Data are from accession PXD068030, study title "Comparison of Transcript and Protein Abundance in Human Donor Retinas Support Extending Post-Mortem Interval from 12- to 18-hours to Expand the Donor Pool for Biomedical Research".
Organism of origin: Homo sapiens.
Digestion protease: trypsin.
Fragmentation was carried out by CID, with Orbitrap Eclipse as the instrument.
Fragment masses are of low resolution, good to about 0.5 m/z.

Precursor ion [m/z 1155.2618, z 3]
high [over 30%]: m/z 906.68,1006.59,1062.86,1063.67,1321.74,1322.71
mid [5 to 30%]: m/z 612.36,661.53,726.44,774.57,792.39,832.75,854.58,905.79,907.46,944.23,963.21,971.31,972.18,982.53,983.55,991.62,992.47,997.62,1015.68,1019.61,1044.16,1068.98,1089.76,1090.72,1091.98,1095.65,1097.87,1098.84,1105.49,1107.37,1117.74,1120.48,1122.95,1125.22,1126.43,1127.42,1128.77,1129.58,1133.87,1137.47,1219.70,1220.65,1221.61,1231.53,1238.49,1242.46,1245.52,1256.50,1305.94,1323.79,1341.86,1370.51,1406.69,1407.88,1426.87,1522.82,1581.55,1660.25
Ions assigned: [(612.36, "y5"), (726.44, "y6 +N"), (854.58, "y7 +Q"), (982.53, "y8 +Q"), (1095.65, "y9 +L"), (1321.74, "y11 +PE"), (661.53, "y11(2+)"), (1220.65, "b9"), (1406.69, "b11 +SV"), (906.68, "b14(2+) +EEF"), (972.18, "b15(2+) +M"), (1015.68, "b16(2+) +S"), (1120.48, "b18(2+) +LP"), (1305.94, "b21(2+) +ELQ"), (1426.87, "b23(2+) +QN"), (1581.55, "b26(2+) +PLV"), (963.21, "b15-H2O(2+)"), (1006.59, "b16-H2O(2+)"), (1062.86, "b17-H2O(2+)"), (1522.82, "b25-H2O(2+)"), (983.55, "y8 isotope"), (1221.61, "b9 isotope"), (1322.71, "y11 isotope"), (1407.88, "b11 isotope")]
Candidate peptides:
1. (+304.21)-LDLDN(+0.98)SGSLSVEEFMSLPELQQNPLVQR (confidence 0.65)
Neutral mass: 3462.764 Da